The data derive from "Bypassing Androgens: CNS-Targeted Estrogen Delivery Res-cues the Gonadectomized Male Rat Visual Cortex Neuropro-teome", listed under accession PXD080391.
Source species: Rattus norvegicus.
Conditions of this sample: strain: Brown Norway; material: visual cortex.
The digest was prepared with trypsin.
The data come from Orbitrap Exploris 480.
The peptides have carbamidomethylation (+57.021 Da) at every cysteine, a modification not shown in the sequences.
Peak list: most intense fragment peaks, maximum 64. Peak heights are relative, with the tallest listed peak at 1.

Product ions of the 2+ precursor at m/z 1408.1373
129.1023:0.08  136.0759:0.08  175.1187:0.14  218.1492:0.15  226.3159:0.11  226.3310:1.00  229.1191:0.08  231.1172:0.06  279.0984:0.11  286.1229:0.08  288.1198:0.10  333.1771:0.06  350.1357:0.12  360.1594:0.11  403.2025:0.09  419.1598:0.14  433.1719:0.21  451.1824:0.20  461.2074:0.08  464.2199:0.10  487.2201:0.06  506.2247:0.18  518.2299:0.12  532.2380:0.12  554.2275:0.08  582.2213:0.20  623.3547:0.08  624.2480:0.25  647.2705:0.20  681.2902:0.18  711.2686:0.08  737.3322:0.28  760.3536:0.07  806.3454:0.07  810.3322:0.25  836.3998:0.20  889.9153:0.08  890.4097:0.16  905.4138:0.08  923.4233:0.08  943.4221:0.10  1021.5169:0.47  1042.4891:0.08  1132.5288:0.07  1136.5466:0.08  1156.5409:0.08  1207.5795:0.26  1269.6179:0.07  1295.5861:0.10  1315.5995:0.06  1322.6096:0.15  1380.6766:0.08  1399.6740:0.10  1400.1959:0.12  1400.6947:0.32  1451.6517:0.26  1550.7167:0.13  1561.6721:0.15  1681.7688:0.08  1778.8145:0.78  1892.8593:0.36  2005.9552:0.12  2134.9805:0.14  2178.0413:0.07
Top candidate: YDATMVEINPMVEDADGKVLCMDAK
Reliability: 99%
PTMs: only the fixed ones | Theoretical neutral mass: 2814.2584 Da | Precursor mass error: +0.6 ppm | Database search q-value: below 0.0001 | Protein match: Succinate--CoA ligase [ADP-forming] subunit beta, mitochondrial (Sucla2, F1LM47) | Location: 235-259
Identified fragments: 1778.8145 is y16, 1021.5169 is y9, 1892.8593 is y17, 737.3322 is y6, 1451.6517 is y13, 1207.5795 is y11, 624.2480 is y5, 810.3322 is b7, 433.1719 is b4-H2O, 836.3998 is y7, 451.1824 is b4, 582.2213 is b5, 681.2902 is b6, 890.4097 is y16++ isotope, 1322.6096 is y12, 218.1492 is y2, 2134.9805 is y19, 419.1598 is internal-DATM, 1550.7167 is y14, 350.1357 is b3, 2005.9552 is y18, 279.0984 is b2, 360.1594 is internal-MVE, 464.2199 is y4, 288.1198 is internal-DAT, 403.2025 is internal-ATMV, 1681.7688 is y15, 461.2074 is internal-TMVE, 1136.5466 is y10, 905.4138 is b8-H2O, 136.0759 is immonium Y, 129.1023 is y1-H2O, 229.1191 is internal-VE, 554.2275 is a5, 923.4233 is b8, 889.9153 is y16++, 333.1771 is y3, 231.1172 is internal-MV